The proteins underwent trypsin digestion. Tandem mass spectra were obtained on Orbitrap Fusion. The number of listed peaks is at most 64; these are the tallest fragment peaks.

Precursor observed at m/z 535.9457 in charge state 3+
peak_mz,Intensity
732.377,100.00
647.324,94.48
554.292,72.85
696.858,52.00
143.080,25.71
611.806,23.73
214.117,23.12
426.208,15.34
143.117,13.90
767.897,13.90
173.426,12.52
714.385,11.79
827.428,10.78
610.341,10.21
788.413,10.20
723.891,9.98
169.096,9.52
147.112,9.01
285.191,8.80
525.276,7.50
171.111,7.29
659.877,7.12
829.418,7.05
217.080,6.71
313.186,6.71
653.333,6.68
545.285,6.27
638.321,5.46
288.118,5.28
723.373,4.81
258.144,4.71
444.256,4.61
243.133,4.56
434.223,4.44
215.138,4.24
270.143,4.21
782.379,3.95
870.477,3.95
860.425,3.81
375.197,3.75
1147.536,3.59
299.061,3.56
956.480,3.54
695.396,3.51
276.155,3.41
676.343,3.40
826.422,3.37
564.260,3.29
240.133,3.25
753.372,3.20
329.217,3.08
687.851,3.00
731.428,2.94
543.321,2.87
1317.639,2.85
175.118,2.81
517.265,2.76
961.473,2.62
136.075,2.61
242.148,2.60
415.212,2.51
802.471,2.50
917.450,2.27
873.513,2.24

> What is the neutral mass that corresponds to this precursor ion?
The value is 1604.815 Da, the product of (m/z − 1.00728) and 3.

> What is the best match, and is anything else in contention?
AAAVADYRPASVGTEK [99%]

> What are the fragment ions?
136.075 (immonium Y); 143.080 (b2); 143.117 (int. AV-CO); 147.112 (y1); 169.096 (int. PA); 171.111 (int. AV); 214.117 (b3); 242.148 (int. AAV); 258.144 (y2-H2O); 276.155 (y2); 285.191 (a4); 288.118 (int. GTE); 313.186 (b4); 434.223 (y4); 545.285 (y10-H2O(2+)); 554.292 (y10(2+)); 611.806 (y11(2+)); 638.321 (y12-H2O(2+)); 647.324 (y12(2+)); 687.851 (y13-H2O(2+)); 696.858 (y13(2+)); 723.373 (y14-H2O(2+)); 732.377 (y14(2+)); 767.897 (y15(2+)); 788.413 (y8)

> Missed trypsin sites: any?
No.

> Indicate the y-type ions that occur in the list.
y1, y2, y4, y8, y10, y11, y12, y13, y14 and y15.